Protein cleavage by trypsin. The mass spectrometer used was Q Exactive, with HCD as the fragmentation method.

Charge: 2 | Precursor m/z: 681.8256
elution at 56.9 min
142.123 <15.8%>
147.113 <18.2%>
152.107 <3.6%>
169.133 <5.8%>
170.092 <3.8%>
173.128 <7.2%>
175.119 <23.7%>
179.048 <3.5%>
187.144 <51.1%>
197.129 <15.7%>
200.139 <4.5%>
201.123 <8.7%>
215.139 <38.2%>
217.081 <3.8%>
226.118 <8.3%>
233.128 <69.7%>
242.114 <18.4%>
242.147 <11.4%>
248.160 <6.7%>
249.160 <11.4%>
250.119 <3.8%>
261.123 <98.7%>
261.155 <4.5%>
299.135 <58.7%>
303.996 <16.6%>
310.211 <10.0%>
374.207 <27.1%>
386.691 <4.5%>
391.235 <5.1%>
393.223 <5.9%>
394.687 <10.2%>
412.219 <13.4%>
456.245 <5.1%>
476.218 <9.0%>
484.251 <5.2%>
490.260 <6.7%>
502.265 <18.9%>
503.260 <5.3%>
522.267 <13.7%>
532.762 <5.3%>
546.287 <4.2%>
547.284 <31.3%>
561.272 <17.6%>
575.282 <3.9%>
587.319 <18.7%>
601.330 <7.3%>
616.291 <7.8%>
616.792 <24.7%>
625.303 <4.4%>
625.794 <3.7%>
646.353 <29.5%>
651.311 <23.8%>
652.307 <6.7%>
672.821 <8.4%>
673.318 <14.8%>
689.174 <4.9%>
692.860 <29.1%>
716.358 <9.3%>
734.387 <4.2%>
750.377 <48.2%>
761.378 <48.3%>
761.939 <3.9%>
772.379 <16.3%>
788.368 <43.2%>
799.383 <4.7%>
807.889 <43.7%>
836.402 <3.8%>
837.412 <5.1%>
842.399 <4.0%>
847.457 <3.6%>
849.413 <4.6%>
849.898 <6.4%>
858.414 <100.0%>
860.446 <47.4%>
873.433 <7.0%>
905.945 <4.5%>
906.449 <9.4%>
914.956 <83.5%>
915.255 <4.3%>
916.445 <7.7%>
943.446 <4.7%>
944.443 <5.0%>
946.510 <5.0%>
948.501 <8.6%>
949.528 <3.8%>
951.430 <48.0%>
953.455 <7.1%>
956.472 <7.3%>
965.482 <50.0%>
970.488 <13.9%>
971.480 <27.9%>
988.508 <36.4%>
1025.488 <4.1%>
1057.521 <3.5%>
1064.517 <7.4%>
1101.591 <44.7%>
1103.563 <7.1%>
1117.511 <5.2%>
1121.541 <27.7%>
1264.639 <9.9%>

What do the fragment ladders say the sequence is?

The precursor, m/z 681.8256 with charge state 2+, has neutral mass 1361.637 Da.

y series read C-terminus first; origin at water plus a proton (19.018):
y1 175.119: +156.101 = R
y3 393.223: +218.104 = a gap (could be A + F, in either order)
y4 522.267: +129.044 = E
y5 651.311: +129.044 = E
y6 788.368: +137.057 = H
y7 951.430: +163.062 = Y
y8 1064.517: +113.087 = L/I
y9 1121.541: +57.024 = G
MH+ - last y ion: 241.10 = an unassigned stretch

The b ladder begins at 1.007 (a proton) and is read from the N-terminus:
b(n) 242.114: +241.107 = an unassigned stretch
b(n) 299.135: +57.021 = G
b(n) 412.219: +113.084 = L/I
b(n) 575.282: +163.063 = Y

Reading, N- to C-terminus: <gap 241.107>GLYHEE<gap 218.104>R (unresolved stretches are given as masses). I and L are not distinguished.

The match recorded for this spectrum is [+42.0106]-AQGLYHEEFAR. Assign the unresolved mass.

- [+42.0106]-AQ: calculated 241.106, observed 241.107
- FA: calculated 218.106, observed 218.104
Whole peptide: calculated 1361.636 Da, measured 1361.637.

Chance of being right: 0.99
Annotated peaks:
m/z 299.135: b3
m/z 951.430: y7
m/z 788.368: y6
m/z 547.284: a5
m/z 1121.541: y9
m/z 616.792: y10-NH3^2+
m/z 651.311: y5
m/z 175.119: y1
m/z 242.114: b2
m/z 561.272: y9^2+
m/z 673.318: precursor-NH3^2+
m/z 522.267: y4
m/z 412.219: b4
m/z 394.687: y6^2+
m/z 476.218: y7^2+
m/z 672.821: precursor-H2O^2+
m/z 616.291: y10-H2O^2+
m/z 1064.517: y8
m/z 393.223: y3
m/z 532.762: y8^2+
m/z 625.303: y10^2+
m/z 575.282: b5